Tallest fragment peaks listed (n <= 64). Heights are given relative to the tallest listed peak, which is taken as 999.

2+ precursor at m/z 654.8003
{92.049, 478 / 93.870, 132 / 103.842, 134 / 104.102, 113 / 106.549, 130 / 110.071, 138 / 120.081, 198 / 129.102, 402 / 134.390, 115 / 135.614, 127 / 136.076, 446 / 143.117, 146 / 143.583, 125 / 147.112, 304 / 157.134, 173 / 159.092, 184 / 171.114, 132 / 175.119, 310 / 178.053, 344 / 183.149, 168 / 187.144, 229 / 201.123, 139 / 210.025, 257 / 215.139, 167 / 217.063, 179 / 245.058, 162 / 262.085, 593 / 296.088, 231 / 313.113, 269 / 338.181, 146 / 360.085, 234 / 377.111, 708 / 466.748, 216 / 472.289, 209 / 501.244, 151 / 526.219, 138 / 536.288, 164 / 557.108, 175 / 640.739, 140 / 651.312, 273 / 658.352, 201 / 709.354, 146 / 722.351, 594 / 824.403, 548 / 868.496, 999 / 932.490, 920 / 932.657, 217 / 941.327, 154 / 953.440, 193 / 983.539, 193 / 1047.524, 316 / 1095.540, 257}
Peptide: M[Oxidation]NDPIADM[Oxidation]LTR [confident]
Modified residues: oxidation on M1 and oxidation on M8; Chemical formula: C52H89N15O20S2; Mass error: +0.8 ppm; Cleavages seen: 6 of 10
Peak annotations:
175.12 y(1)
245.06 b(2)-NH3
262.09 b(2)
313.11 b(3)-CH4SO
360.09 b(3)-NH3
377.11 b(3)
466.75 y(8)++
472.29 y(4)-CH4SO
536.29 y(4)
651.31 y(5)
658.35 y(6)-CH4SO
722.35 y(6)
932.49 y(8)
1047.52 y(9)

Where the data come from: The sample: organism: bacterioplankton community (unclassified bacteria); material: seawater, 0.2-3 µm filter fraction (free-living bacteria); setting: coastal North Sea, 1 m depth, spring phytoplankton bloom; time: sampling day 7; time of day: 9 pm (late); fraction: gel slice 20. Enzyme: trypsin. The mass spectrometer used was Q Exactive, with HCD as the fragmentation method.